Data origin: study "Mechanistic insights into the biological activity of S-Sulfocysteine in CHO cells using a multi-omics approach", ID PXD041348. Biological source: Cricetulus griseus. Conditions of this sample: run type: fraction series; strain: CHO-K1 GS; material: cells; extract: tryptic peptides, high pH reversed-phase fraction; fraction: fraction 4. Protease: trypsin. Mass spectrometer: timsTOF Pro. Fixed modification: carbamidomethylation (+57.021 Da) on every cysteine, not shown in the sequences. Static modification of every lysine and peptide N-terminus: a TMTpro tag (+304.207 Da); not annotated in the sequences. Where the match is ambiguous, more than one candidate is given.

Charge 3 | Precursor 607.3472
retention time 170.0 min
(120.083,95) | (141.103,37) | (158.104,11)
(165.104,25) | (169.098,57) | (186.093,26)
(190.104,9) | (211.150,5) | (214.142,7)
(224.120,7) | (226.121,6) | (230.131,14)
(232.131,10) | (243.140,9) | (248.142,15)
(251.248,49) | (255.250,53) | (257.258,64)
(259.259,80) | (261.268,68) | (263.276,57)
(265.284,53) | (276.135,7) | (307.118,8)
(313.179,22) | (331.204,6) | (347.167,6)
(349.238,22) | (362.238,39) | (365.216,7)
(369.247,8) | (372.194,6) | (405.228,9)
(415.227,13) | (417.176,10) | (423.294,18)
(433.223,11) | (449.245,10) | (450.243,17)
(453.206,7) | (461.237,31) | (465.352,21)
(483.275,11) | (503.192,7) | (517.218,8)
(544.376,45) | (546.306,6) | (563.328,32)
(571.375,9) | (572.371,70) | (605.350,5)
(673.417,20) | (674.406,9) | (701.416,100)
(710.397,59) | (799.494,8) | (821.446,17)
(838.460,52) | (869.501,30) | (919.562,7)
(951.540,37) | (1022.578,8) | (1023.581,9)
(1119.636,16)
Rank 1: GPLEPALQFLFQR
Match confidence: 0.99
Other possibilities: none found
Chemical formula: C80[13C]7H135N19[15N]2O21 | Theoretical neutral mass: 1819.0317 Da | Precursor error: -6.5 ppm | Matched intensity: 40% | Backbone bonds with an ion: 9 of 12 | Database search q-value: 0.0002 | From protein: Monofunctional C1-tetrahydrofolate synthase, mitochondrial (Mthfd1l, G3GU10) | Residues: 227-239 | Taxon: Cricetulus griseus
Labelled peaks: imm. F at 120.08 | b1 at 362.24 | y3-NH3 at 433.22 | y3 at 450.24 | a3 at 544.38 | y4-NH3 at 546.31 | y4 at 563.33 | b3 at 572.37 | a4 at 673.42 | b4 at 701.42 | y5 at 710.40 | y6 at 838.46 | b6 at 869.50 | y7 at 951.54 | y8 at 1022.58 | y8 isotope at 1023.58 | y9 at 1119.64